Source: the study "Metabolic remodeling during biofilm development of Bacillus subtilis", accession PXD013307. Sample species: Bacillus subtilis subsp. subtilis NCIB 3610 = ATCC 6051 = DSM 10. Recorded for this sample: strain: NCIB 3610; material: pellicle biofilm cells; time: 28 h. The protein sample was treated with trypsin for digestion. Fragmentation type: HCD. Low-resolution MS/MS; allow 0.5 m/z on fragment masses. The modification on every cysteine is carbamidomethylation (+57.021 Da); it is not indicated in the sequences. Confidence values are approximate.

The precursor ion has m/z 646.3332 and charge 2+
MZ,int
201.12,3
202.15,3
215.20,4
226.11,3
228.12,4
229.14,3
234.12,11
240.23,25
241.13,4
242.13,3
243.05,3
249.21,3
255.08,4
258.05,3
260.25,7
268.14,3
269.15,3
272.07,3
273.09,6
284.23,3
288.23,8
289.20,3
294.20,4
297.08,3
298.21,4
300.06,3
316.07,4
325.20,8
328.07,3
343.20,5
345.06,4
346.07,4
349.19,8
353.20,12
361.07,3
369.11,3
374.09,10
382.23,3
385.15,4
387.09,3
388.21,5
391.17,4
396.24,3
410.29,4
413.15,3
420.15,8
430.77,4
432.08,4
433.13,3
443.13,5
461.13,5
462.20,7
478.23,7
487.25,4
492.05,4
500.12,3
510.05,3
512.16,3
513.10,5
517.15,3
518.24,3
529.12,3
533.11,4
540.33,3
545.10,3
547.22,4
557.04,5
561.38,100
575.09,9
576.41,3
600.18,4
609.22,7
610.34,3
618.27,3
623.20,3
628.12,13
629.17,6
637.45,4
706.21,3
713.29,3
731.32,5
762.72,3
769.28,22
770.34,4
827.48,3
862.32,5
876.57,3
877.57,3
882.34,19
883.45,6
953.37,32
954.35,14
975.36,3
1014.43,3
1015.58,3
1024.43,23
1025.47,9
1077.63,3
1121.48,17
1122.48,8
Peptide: GIPAALCMSMIK
How sure: 99%
Close rivals: nothing close
Mods: only the fixed ones
Molecular formula: C55H98N14O15S3
Bonds covered: 9 of 11
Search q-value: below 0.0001
Species: Bacillus subtilis
Peaks accounted for: 240.23 [a3], 260.25 [y2], 268.14 [b3], 374.09 [y3-NH3], 382.23 [a5], 391.17 [y3], 478.23 [y4], 561.38 [y10++], 609.22 [y5], 610.34 [y5 13C], 769.28 [y6], 770.34 [y6 13C], 882.34 [y7], 953.37 [y8], 954.35 [y8 13C], 1014.43 [b10-H2O], 1024.43 [y9], 1025.47 [y9 13C], 1121.48 [y10], 1122.48 [y10 13C]